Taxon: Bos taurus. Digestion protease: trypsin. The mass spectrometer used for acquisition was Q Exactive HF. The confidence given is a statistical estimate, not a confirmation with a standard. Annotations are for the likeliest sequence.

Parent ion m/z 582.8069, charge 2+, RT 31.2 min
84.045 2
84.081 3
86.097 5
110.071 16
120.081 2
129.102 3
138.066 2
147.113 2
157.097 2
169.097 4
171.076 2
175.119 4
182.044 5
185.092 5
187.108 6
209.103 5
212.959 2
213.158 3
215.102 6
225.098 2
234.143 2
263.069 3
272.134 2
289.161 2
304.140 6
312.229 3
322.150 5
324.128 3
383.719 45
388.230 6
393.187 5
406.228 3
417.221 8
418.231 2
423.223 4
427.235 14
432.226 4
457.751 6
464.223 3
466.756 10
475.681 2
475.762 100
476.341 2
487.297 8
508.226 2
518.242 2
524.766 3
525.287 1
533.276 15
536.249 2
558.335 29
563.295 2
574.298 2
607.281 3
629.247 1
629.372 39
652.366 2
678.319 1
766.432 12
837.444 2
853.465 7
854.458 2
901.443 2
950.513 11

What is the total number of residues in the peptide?
Number of residues: 11.

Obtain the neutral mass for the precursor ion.
1163.599 Da, calculated as (m/z − 1.00728) × 2.

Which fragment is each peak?
175.119 -> y1, 289.161 -> y2, 388.230 -> y3, 487.297 -> y4, 558.335 -> y5, 629.372 -> y6, 766.432 -> y7, 383.719 -> y7^2, 853.465 -> y8, 427.235 -> y8^2, 950.513 -> y9, 475.762 -> y9^2, 533.276 -> y10^2, 215.102 -> b2, 536.249 -> b5, 607.281 -> b6, 678.319 -> b7, 272.134 -> y2-NH3, 418.231 -> y8-H2O^2, 466.756 -> y9-H2O^2, 524.766 -> y10-NH3^2, 187.108 -> a2, 574.298 -> p-NH3^2, 157.097 -> int PS-CO, 185.092 -> int PS, 209.103 -> int HA, 225.098 -> int SH, 304.140 -> int PSH-H2O, 322.150 -> int PSH, 393.187 -> int PSHA, 464.223 -> int PSHAA, 563.295 -> int PSHAAV, 110.071 -> imm(H)

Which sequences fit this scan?
VDPSHAAVVNR
ID confidence: 0.99

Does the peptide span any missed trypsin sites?
None present.

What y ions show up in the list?
y1, y2, y3, y4, y5, y6, y7, y8, y9 and y10.